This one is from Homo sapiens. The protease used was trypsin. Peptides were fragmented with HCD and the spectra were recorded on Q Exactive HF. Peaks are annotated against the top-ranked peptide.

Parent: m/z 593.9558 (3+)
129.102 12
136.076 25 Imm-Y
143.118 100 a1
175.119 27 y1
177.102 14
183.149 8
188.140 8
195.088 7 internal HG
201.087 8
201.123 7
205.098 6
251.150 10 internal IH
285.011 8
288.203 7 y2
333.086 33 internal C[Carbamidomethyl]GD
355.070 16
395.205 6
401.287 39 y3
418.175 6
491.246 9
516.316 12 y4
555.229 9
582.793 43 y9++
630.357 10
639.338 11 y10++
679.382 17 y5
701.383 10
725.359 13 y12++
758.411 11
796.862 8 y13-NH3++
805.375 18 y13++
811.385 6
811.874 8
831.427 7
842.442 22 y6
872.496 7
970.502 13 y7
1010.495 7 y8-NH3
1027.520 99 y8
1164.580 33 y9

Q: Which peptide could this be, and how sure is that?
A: [Carbamidomethyl]-IC[Carbamidomethyl]GDIHGQYYDLLR [0.90]

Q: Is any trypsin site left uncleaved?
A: Missed cleavages: none.

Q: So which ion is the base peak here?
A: At m/z 143.118: a1, corresponding to the first residue (I), charge 1+, minus CO.